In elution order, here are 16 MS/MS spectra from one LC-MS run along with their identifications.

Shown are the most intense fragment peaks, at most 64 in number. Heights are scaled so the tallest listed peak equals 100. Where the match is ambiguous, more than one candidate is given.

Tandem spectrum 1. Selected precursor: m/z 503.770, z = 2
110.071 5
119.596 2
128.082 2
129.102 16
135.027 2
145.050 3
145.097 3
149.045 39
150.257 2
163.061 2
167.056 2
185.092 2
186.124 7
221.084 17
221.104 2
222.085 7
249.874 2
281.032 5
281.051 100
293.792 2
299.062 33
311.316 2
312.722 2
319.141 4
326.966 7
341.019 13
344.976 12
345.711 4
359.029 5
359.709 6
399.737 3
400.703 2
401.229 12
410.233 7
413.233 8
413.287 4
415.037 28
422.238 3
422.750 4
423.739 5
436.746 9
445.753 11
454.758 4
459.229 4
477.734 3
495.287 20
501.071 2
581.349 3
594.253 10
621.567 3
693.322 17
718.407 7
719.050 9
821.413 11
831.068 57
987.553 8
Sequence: GKKVSSTHY
Reliability: high, 90%
Residues whose order the peaks leave open: G1-K2, S5-T7
Peak annotations: y2 (319.14), y5 (594.25), y6 (693.32), y7 (821.41), b2 (186.12), b4 (413.29), b8^2+ (413.23), imm(H) (110.07)

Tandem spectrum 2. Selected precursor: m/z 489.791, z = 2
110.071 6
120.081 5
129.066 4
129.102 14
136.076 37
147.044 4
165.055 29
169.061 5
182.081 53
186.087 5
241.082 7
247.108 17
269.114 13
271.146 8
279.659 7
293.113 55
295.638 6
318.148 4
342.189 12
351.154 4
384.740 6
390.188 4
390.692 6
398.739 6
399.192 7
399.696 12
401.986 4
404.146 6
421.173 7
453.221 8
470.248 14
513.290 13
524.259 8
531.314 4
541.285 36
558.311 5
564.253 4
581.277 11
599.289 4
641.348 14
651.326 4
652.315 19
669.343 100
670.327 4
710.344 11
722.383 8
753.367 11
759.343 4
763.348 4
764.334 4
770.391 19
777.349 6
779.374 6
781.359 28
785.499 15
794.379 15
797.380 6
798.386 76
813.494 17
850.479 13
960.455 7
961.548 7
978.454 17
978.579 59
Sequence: KKTKGGNVF
Reliability: high, 90%
Residues whose order the peaks leave open: T3-V8
Peak annotations: y7 (722.38), y8 (850.48), b8 (813.49), b8-NH3^2+ (398.74), a8 (785.50), prec (978.58), imm(F) (120.08)
Likely interfering peptide: GQRQAQEY, charge 2, m/z 490.23; its peaks: y1 (182.08), b2 (186.09), b3 (342.19), b4 (470.25), b5 (541.29), b6 (669.34), y6 (794.38), b7 (798.39)

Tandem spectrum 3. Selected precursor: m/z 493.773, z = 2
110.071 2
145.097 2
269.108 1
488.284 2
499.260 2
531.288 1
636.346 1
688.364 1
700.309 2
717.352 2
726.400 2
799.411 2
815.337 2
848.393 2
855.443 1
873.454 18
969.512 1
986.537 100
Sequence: AARAEAREI
Reliability: high, 90%
Residues whose order the peaks leave open: A1-R3, A4-E5, A6-R7
Peak annotations: y4 (488.28), y6 (688.36), b5 (499.26), b7 (726.40), b8 (855.44), prec (986.54)

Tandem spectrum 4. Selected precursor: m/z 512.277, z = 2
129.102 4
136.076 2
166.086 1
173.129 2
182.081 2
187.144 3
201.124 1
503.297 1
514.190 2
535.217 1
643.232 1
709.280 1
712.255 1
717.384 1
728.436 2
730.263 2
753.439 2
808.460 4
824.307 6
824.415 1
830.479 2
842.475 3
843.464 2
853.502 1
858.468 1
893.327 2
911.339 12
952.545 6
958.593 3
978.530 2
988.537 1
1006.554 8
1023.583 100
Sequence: KKLSSPSNY
Reliability: high, 90%
Residues whose order the peaks leave open: K1-S7
Peak annotations: y1 (182.08), b7 (728.44), b8 (842.48), imm(Y) (136.08)

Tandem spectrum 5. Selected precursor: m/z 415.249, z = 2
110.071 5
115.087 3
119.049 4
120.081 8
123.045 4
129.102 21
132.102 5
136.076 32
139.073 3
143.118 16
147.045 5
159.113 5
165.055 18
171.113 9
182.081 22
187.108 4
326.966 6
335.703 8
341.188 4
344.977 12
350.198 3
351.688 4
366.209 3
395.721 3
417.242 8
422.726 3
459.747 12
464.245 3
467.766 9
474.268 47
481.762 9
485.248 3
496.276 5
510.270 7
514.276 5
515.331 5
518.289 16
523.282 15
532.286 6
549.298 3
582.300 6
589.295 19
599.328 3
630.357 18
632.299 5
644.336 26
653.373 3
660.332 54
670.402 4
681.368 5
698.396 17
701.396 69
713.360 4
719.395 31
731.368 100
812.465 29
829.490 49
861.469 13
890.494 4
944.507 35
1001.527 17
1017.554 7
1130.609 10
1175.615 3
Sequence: KADRAGVL
Reliability: high, 85%
Residues whose order the peaks leave open: R4-G6
Peak annotations: y1 (132.10), y5 (515.33), y6 (630.36), y7 (701.40), b6 (599.33), b7 (698.40), b6-NH3 (582.30), b7-NH3 (681.37), b7-NH3^2+ (341.19), a7 (670.40), prec (829.49)

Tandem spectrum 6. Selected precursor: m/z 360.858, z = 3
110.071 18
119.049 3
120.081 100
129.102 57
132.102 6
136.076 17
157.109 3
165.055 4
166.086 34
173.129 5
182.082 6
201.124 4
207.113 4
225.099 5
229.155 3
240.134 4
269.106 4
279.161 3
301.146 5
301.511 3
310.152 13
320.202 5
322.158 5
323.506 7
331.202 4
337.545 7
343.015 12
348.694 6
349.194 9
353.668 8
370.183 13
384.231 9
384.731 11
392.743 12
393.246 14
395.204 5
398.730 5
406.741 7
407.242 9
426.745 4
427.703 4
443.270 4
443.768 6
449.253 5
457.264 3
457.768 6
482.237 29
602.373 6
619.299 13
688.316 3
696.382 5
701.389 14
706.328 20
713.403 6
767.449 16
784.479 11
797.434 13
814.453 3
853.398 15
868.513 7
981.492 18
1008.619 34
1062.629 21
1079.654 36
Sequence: VKFSHSGRY
Reliability: very high, 99%
Residues whose order the peaks leave open: G7-R8
Peak annotations: y1 (182.08), y3 (395.20), y4 (482.24), y5 (619.30), y5^2+ (310.15), y6 (706.33), y6^2+ (353.67), y7 (853.40), y8 (981.49), y5-H2O^2+ (301.15), y6-H2O (688.32), imm(H) (110.07), imm(F) (120.08), imm(Y) (136.08)

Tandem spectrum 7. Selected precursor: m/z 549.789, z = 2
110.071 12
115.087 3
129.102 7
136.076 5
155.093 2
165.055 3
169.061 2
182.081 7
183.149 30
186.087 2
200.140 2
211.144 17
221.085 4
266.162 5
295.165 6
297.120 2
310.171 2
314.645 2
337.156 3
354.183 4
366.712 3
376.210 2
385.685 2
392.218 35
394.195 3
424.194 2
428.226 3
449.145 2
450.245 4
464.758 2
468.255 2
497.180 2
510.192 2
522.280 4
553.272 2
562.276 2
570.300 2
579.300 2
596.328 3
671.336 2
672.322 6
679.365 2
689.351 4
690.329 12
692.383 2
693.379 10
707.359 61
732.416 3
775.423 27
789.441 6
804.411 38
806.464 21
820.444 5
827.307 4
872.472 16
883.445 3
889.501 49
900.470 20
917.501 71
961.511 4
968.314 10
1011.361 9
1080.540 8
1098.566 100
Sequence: HKQQGQPLY
Reliability: very high, 99%
Residues whose order the peaks leave open: none
Peak annotations: y1 (182.08), y2 (295.17), y3 (392.22), y8 (961.51), b2 (266.16), b4 (522.28), b5 (579.30), b6 (707.36), b6^2+ (354.18), b7 (804.41), b8 (917.50), b3-H2O (376.21), b5-NH3 (562.28), b6-H2O (689.35), b6-NH3 (690.33), b7-NH3^2+ (394.20), b8-NH3 (900.47), b8-H2O^2+ (450.25), a6 (679.37), a8 (889.50), prec (1098.57), PL-CO internal (183.15), QG internal (186.09), PL internal (211.14), imm(H) (110.07), imm(Y) (136.08)

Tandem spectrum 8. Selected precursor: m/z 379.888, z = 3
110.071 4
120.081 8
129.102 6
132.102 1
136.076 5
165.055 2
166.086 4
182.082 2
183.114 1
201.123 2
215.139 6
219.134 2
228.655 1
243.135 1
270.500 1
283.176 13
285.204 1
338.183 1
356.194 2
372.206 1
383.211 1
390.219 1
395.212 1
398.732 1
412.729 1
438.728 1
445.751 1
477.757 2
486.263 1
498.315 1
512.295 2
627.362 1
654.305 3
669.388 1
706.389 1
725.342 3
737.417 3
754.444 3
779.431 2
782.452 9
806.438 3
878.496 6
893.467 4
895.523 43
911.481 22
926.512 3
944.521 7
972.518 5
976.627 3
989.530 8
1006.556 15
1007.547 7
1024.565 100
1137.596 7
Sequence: LEVQRRHSL
Reliability: very high, 99%
Residues whose order the peaks leave open: Q4-R5
Peak annotations: y1 (132.10), y2 (219.13), y3 (356.19), y4 (512.30), y6^2+ (398.73), y7 (895.52), y8 (1024.57), b2 (243.14), b8 (1006.56), y2-H2O (201.12), y3-H2O (338.18), y6-NH3 (779.43), y6-NH3^2+ (390.22), y7-NH3 (878.50), y8-NH3 (1007.55), b8-NH3 (989.53), a2 (215.14), imm(H) (110.07)
Likely interfering peptide: RKQANRMSF, charge 3, m/z 379.87; its peaks: y1 (166.09), b2 (285.20), y5 (654.31), y6 (725.34), b6 (754.44), b8 (972.52)

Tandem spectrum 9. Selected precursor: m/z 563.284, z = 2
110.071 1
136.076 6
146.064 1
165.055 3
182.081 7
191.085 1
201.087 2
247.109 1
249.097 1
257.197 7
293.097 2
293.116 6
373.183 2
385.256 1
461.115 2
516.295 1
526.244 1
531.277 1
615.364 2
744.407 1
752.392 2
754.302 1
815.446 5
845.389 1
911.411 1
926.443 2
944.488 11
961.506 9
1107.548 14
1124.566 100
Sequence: AKKGMVAEEY
Reliability: very high, 99%
Residues whose order the peaks leave open: A1-G4, A7-E8
Peak annotations: y1 (182.08), b4 (385.26), b5 (516.30), b6 (615.36), b8 (815.45), b9 (944.49), y2-H2O (293.12), imm(Y) (136.08)

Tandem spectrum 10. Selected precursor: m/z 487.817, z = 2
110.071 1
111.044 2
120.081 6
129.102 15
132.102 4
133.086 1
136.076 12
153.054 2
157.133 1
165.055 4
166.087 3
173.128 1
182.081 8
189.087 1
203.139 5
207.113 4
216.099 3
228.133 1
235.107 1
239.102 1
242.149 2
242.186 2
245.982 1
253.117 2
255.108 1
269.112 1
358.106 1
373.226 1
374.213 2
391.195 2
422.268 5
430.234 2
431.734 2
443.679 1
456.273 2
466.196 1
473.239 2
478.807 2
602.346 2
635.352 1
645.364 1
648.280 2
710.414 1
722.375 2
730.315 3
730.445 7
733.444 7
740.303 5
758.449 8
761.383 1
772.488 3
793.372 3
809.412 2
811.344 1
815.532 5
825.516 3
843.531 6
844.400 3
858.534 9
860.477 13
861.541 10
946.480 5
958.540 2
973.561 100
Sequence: IKKITSTAL
Reliability: high, 90%
Residues whose order the peaks leave open: K3-T7
Peak annotations: y1 (132.10), y2 (203.14), y7 (733.44), y8 (861.54), b2 (242.19), b7 (772.49), b8 (843.53), b8^2+ (422.27), b8-H2O (825.52), a8 (815.53), prec-H2O^2+ (478.81)

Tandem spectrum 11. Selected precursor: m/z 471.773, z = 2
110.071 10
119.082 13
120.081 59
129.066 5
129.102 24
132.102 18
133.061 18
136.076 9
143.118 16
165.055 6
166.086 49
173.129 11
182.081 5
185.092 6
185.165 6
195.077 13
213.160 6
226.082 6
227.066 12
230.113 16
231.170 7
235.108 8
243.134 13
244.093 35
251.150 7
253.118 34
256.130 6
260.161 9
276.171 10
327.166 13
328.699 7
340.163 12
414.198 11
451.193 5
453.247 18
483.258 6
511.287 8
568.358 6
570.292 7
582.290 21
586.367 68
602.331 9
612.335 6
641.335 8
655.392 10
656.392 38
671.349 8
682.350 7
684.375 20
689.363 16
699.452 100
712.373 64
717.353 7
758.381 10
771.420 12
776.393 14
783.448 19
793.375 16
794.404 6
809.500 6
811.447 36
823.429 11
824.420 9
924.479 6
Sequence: DQIGRAAVL
Reliability: very high, 99%
Residues whose order the peaks leave open: D1-Q2, R5-A6
Peak annotations: y1 (132.10), y2 (231.17), y6 (586.37), y7 (699.45), b2 (244.09), b4 (414.20), b6 (641.34), b7 (712.37), b8 (811.45), y2-H2O (213.16), b2-H2O (226.08), b2-NH3 (227.07), a7 (684.38), a8 (783.45)
Likely interfering peptide: FKSPAASSF, charge 2, m/z 471.24; its peaks: y1 (166.09), y2 (253.12), b2 (276.17), b6 (602.33), b7 (689.36), b8 (776.39), y8 (794.40)

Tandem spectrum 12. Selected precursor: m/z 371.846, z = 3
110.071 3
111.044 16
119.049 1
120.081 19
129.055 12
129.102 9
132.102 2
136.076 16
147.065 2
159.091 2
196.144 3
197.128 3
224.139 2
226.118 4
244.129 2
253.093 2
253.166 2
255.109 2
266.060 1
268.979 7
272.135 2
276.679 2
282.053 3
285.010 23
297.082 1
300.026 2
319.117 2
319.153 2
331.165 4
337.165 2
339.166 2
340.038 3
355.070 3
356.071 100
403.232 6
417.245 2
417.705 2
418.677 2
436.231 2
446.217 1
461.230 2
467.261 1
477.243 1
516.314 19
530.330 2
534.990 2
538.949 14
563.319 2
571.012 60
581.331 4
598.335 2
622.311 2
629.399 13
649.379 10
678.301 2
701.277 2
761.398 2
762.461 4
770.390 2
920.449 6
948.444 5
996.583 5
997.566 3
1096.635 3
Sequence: DRYGWRGGF
Reliability: high, 90%
Residues whose order the peaks leave open: D1-R2, Y3-G4
Peak annotations: y4 (436.23), y5 (622.31), b2 (272.14), b5 (678.30), b6^2+ (417.71), b7^2+ (446.22), b8 (948.44), b2-NH3 (255.11), a8 (920.45), imm(F) (120.08), imm(Y) (136.08), imm(W) (159.09)

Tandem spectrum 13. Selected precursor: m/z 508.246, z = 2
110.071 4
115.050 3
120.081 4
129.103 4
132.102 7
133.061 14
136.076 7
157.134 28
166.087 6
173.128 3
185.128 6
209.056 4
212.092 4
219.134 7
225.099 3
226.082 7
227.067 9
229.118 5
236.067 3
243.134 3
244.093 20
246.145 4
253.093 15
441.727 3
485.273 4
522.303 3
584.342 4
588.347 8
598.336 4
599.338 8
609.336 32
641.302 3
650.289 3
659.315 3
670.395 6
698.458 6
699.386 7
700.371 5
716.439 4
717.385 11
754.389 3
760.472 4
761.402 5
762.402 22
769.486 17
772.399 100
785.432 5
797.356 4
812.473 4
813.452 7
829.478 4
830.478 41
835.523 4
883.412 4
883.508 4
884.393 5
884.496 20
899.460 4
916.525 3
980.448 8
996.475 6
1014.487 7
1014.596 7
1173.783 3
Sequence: DQYSRFSL
Reliability: very high, 99%
Residues whose order the peaks leave open: D1-Q2
Peak annotations: y1 (132.10), y2 (219.13), y4 (522.30), y5 (609.34), y6 (772.40), b2 (244.09), b5 (650.29), b6 (797.36), b7 (884.39), y6-H2O (754.39), y7-H2O^2+ (441.73), b2-H2O (226.08), b2-NH3 (227.07), imm(F) (120.08), imm(Y) (136.08)

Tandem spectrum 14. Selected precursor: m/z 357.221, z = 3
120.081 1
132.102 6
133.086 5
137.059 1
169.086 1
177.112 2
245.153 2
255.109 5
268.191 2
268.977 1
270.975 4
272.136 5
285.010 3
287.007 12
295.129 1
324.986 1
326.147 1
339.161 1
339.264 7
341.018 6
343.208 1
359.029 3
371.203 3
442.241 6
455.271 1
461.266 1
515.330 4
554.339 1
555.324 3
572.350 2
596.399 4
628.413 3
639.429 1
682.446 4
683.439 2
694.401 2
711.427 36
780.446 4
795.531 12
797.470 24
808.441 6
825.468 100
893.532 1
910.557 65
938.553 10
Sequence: DRVALRNLL
Reliability: very high, 99%
Residues whose order the peaks leave open: D1-R2
Peak annotations: y1 (132.10), y4 (515.33), y5 (628.41), b2 (272.14), b3 (371.20), b4 (442.24), b5 (555.32), b6 (711.43), b7 (825.47), b8 (938.55), b2-NH3 (255.11), b6-NH3 (694.40), b7-NH3 (808.44), b8-NH3^2+ (461.27), a3 (343.21), a7 (797.47), a8 (910.56), ALRN internal (455.27)

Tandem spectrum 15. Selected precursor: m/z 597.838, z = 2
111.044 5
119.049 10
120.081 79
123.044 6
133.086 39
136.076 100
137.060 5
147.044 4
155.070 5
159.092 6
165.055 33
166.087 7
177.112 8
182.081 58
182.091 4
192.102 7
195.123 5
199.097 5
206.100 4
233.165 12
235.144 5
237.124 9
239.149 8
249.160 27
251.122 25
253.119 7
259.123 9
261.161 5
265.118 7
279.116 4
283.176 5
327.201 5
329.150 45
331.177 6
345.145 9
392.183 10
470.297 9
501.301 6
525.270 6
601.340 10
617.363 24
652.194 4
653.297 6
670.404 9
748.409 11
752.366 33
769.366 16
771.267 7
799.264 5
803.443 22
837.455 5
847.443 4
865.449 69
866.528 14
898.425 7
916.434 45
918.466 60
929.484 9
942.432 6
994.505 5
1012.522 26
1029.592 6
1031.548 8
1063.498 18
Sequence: KKWNLPVYF
Reliability: high, 85%
Residues whose order the peaks leave open: K1-L5, P6-V7
Peak annotations: y1 (166.09), y2 (329.15), y4 (525.27), b5 (670.40), b7 (866.53), b8 (1029.59), imm(F) (120.08), imm(Y) (136.08), imm(W) (159.09)
Likely interfering peptide: YLDWTIERV, charge 2, m/z 597.81; its peaks: b3 (392.18), y5 (617.36), y6 (803.44), y7 (918.47), y8 (1031.55)

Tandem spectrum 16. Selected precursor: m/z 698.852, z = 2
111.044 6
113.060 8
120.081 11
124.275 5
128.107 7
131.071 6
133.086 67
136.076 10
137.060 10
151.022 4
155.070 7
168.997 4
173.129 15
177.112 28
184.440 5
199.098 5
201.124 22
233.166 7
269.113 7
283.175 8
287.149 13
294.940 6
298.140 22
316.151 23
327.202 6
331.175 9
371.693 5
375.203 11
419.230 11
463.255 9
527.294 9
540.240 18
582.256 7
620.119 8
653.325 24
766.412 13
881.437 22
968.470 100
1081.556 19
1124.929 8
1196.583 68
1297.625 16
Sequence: VTDISDLIRDSY
Reliability: very high, 99%
Residues whose order the peaks leave open: R9-D10, S11-Y12
Peak annotations: y2 (269.11), y4 (540.24), y5 (653.33), y6 (766.41), y7 (881.44), y8 (968.47), y9 (1081.56), y10 (1196.58), y11 (1297.63), b2 (201.12), b3 (316.15), b3-H2O (298.14), a2 (173.13), imm(Y) (136.08)

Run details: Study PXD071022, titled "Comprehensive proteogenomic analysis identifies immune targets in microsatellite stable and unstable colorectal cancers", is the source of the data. The sample was taken from Homo sapiens. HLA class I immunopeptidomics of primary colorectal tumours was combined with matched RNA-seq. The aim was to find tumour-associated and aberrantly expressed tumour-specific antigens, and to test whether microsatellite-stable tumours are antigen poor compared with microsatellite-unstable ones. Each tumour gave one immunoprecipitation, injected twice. Frozen tumour tissue was homogenised and lysed in CHAPS. MHC I complexes were immunoprecipitated with W6/32, eluted with acid and peptides desalted on C18 stage tips. Runs used a nanoLC Aurora 25 cm C18 column with a 106 min gradient on an Orbitrap Ascend in DDA mode. Sample details: material: primary tumor tissue (colon); clinical group: colorectal adenocarcinoma; extract: HLA class I peptides (W6/32 immunoprecipitation). Peptides analyzed as is, no protease digest. Instrument for these spectra: Orbitrap Ascend.